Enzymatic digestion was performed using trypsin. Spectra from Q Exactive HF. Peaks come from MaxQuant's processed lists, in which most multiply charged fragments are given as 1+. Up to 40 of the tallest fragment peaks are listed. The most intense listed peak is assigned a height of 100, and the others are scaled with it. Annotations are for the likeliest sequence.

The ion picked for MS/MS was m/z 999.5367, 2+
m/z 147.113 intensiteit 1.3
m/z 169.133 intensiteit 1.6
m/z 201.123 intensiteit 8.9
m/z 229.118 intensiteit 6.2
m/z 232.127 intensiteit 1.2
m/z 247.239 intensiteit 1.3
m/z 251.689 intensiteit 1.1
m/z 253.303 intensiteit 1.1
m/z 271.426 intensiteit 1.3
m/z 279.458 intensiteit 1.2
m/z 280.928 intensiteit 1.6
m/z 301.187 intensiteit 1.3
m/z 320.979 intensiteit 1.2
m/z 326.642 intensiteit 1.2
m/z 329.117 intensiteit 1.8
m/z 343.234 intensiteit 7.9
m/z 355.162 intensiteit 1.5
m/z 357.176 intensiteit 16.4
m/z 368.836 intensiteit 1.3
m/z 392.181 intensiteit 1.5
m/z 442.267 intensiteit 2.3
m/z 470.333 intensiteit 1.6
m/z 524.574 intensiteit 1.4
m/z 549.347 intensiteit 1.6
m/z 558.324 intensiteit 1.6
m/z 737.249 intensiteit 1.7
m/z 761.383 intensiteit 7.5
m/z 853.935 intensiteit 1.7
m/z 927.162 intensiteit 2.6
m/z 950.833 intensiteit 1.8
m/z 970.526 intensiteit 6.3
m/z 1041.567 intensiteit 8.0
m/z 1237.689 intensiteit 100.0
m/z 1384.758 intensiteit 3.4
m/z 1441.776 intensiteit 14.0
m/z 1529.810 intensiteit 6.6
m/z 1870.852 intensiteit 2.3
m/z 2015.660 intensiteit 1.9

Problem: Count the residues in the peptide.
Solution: The peptide has 19 residues.

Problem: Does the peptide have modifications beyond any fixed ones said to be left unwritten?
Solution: No, there is none to report.

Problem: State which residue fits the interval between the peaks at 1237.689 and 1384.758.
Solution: A residue mass of 147.068, that of phenylalanine (F), matches the observed gap of 147.069.

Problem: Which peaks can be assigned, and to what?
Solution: y1 +K = 147.113; y3 +PV = 343.234; y5 +SQ = 558.324; y9 = 970.526; y10 +A = 1041.567; y12 +PV = 1237.689; y13 +F = 1384.758; y14 +G = 1441.776; b2 +DL = 229.118; b3 +Q = 357.176; b7 = 761.383; a2 = 201.123; LQLS internal = 442.267

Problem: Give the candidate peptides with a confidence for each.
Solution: DLQLSGFPVAGNLQSQPVK [almost certain]